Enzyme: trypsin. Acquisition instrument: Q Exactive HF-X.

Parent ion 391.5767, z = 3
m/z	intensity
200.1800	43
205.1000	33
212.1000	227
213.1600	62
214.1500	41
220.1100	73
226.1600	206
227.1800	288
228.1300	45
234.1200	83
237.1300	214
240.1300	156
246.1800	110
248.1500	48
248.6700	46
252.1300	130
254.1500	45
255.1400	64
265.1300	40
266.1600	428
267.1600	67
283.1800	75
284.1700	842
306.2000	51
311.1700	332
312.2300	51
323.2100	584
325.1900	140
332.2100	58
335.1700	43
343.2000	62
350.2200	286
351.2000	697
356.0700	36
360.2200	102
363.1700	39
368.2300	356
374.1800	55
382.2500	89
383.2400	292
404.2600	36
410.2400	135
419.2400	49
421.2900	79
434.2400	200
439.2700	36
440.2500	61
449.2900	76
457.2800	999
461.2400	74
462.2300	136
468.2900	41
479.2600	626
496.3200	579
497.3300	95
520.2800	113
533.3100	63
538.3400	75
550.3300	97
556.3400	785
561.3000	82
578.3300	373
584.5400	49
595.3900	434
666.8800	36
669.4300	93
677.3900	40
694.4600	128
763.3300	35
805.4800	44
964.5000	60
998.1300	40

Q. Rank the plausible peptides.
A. PGPVQVVLVHK (99%)

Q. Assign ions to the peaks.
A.
b3-H2O+ 234.1200
y4++ 248.6700
b3+ 252.1300
int GPV 254.1500
y2-H2O+ 266.1600
y2+ 284.1700
int LVH 350.2200
b4+ 351.2000
y3+ 383.2400
b5-NH3+ 462.2300
b5+ 479.2600
y4+ 496.3200
y10++ 538.3400
a6+ 550.3300
b6-NH3+ 561.3000
b6+ 578.3300
y5+ 595.3900
b7+ 677.3900
y6+ 694.4600
y7-NH3+ 805.4800

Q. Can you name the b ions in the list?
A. b3, b4, b5, b6 and b7.